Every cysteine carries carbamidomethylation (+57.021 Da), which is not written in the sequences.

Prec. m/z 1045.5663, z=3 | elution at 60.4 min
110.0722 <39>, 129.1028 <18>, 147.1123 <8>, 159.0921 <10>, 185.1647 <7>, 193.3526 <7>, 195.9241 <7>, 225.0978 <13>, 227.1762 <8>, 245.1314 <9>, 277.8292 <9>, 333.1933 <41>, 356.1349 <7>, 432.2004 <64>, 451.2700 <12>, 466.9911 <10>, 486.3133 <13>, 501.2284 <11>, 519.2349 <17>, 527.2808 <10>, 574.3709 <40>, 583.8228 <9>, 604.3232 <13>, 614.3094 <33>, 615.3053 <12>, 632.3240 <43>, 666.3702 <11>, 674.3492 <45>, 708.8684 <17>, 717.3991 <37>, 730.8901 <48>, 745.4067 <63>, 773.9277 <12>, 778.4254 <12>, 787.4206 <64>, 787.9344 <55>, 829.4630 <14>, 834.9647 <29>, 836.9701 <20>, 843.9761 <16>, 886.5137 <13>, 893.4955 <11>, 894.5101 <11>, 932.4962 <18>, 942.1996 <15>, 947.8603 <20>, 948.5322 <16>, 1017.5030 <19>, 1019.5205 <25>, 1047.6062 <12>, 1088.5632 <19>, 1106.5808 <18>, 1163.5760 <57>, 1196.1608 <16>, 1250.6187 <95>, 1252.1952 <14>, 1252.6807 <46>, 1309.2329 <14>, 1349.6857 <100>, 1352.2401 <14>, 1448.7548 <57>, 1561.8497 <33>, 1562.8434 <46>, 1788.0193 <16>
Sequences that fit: {"FFHSLLGTNAKMLIIVVSGSSGWDKLWK": "99%"}
Theoretical neutral mass: 3133.6787 Da; Precursor mass error: -0.5 ppm; Bonds covered: 19 of 27; Protein match: Histamine N-methyltransferase (HNMT, P50135); Species: Homo sapiens; Order not fixed by the main ion series: F1-H3, G7-N9, K11-M12, G22-D24, K25-L26
Fragment ions: 1349.69: y12; 1250.62: y11; 432.20: b3; 787.42: b14^2; 745.41: b6; 1448.75: y13; 1163.58: y10; 730.89: b13^2; 1562.84: y14+i; 674.35: b12^2; 632.32: b5; 333.19: y2; 574.37: y4; 110.07: H immonium; 614.31: b5-H2O; 1561.85: y14; 834.96: b15-H2O^2; 1019.52: y8; 1088.56: b10; 1017.50: b9; 1106.58: y9; 932.50: y7; 129.10: y1-H2O; 519.23: b4; 1788.02: y16; 843.98: b15^2; 829.46: y15-NH3^2; 1352.24: y25^2; 1252.20: y23^2; 604.32: a5; 486.31: KMLI internal; 225.10: HS internal; 778.43: b14-H2O^2; 451.27: HSLL internal; 501.23: b4-H2O; 893.50: b16^2; 894.51: y16^2; 159.09: W immonium; 245.13: ML internal; 147.11: y1; 227.18: LL internal

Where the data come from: Organism: Homo sapiens. Digested with trypsin. Peptides were fragmented with HCD.